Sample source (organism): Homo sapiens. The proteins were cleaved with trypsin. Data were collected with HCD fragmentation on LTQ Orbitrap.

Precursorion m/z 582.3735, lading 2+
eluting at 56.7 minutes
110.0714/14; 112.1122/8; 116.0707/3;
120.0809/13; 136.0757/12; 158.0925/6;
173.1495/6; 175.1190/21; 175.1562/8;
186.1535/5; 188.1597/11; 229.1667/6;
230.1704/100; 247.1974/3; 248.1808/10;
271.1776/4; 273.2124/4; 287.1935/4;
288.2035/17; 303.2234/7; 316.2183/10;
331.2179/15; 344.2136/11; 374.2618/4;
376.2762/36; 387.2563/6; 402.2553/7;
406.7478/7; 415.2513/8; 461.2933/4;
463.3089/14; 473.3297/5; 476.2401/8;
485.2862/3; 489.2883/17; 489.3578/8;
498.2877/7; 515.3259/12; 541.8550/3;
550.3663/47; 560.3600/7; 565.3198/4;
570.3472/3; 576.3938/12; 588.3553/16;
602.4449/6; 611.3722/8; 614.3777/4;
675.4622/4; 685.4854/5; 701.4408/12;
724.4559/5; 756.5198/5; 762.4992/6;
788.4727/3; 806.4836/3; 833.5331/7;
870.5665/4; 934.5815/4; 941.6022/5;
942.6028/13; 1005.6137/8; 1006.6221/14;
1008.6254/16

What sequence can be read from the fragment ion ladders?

Converting the precursor at m/z 582.3735 (2+) to neutral mass gives 1162.732 Da.

From the C-terminus, the y series, with water plus one proton (19.018) as its origin:
y1 376.2762: +357.2584 = K(+229.16)
y2 463.3089: +87.0327 = S
y3 576.3938: +113.0849 = L/I
y4 675.4622: +99.0684 = V
y5 762.4992: +87.0370 = S
y6 833.5331: +71.0339 = A
From: last y ion; to: whole peptide (MH+); difference: 330.21 = T with the terminal +229.16

Beginning at a proton (1.007), read the b ions from the N-terminus:
b1 331.2179: +330.2106 = T with the terminal +229.16
b2 402.2553: +71.0374 = A
b3 489.2883: +87.0330 = S
b4 588.3553: +99.0670 = V
b5 701.4408: +113.0855 = L/I
b6 788.4727: +87.0319 = S
Mass difference, last b ion to MH+ minus H2O: 357.26 = K(+229.16)

The peptide that matches is [TMT6plex]-TASVLSK[TMT6plex], with a calculated mass of 1162.733 Da. The mass differences alone cannot distinguish L from I.

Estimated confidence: almost certain
Fragment matches:
mz,ion
230.1704,tag ion
303.2234,a(1)
331.2179,b(1)
374.2618,a(2)
376.2762,y(1)
402.2553,b(2)
461.2933,a(3)
463.3089,y(2)
489.2883,b(3)
560.3600,a(4)
570.3472,b(4)-H2O
576.3938,y(3)
588.3553,b(4)
675.4622,y(4)
701.4408,b(5)
762.4992,y(5)
788.4727,b(6)
833.5331,y(6)